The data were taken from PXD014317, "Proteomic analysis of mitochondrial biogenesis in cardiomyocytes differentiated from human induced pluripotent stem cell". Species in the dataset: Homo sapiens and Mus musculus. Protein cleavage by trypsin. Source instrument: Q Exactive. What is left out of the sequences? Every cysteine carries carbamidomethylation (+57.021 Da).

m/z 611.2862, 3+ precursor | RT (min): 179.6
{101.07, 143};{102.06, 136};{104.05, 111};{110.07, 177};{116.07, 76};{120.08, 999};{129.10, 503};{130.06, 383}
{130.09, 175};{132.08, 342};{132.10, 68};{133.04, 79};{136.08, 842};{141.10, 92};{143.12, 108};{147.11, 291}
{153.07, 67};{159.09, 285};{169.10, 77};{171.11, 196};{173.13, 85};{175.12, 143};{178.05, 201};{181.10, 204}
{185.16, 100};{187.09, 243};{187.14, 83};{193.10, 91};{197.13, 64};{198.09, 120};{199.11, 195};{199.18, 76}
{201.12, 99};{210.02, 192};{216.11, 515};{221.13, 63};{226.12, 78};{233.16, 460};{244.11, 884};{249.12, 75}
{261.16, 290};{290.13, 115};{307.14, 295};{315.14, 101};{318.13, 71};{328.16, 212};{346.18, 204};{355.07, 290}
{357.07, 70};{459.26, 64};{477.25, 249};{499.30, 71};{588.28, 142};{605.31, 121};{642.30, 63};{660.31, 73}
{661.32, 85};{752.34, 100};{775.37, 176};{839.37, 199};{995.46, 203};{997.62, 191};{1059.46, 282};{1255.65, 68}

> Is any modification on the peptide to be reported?
Yes. To report: oxidation on M11.

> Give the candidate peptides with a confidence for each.
GWAPTFLGYSM(ox)QGLCK
P(correct): 0.99

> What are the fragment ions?
- imm. F, 120.08
- b2, 244.11
- imm. Y, 136.08
- a2, 216.11
- y1-18, 129.10
- int FL-28, 233.16
- y2, 307.14
- y1, 147.11
- int FL, 261.16
- imm. W, 159.09
- y9, 1059.46
- y4, 477.25
- int PTF-18, 328.16
- int PT-18, 181.10
- int PTF, 346.18
- y9-64, 995.46
- y7, 839.37
- int LG, 171.11
- int PT, 199.11
- y7-64, 775.37
- y1-17, 130.09
- imm. Q, 101.07
- y5-17, 588.28
- y5, 605.31
- imm. M, 104.05
- int LG-28, 143.12
- b3, 315.14
- y6, 752.34
- int AP-28, 141.10
- imm. C(cam), 133.04
- int AP, 169.10
- int TF, 249.12
- b6, 660.31
- int PTFL, 459.26
- b6-18, 642.30
- int TF-28, 221.13

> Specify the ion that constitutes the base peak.
The peak at m/z 120.08 belongs to imm. F, i.e. the immonium ion of phenylalanine.

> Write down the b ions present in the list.
b2, b3 and b6.